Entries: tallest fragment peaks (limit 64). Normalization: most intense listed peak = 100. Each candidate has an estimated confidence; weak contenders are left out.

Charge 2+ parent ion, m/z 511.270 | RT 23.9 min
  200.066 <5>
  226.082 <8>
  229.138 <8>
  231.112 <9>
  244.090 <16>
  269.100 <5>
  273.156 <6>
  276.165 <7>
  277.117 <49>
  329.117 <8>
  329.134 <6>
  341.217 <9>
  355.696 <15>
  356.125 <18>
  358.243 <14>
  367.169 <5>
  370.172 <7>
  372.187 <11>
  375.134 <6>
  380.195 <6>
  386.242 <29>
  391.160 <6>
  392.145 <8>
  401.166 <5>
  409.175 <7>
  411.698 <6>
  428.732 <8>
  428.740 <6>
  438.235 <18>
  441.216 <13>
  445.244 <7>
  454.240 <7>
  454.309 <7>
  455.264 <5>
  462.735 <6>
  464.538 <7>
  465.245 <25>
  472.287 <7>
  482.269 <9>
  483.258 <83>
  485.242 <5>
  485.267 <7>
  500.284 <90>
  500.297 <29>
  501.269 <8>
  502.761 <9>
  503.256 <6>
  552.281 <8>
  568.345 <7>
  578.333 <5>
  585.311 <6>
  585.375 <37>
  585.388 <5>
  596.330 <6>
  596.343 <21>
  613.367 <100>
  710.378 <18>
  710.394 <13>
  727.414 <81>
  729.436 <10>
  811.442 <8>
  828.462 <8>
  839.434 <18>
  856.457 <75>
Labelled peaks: b3 (273.16); y2-H2O (277.12); LNI internal (341.22); b7-NH3++ (355.70); GSLN internal (372.19); b4 (386.24); y3-H2O (391.16); y3-NH3 (392.15); y3 (409.18); b8++ (428.73); LNIN internal (455.26); a5 (472.29); b5-NH3 (483.26); b5 (500.28); precursor-NH3++ (502.76); a6 (585.38); b6-NH3 (596.34); b6 (613.37); b7 (727.41); a8 (828.46); b8-NH3 (839.43); b8 (856.46)
Peptide: KGSLNINEF [99%]
Molecular formula: C45H72N12O15
Share of listed intensity explained: 64%
Cleavages seen: 6 of 8
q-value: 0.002
Source protein: Protein S100-A13 (S100a13, P97352)
Location: 30-38
Protein's organism: Mus musculus

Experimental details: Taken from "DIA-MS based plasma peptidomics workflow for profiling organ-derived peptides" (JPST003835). Taxonomy: Mus musculus. Sample details: material: plasma; extract: endogenous peptide extract. Protease: none. The instrument in this experiment was timsTOF HT.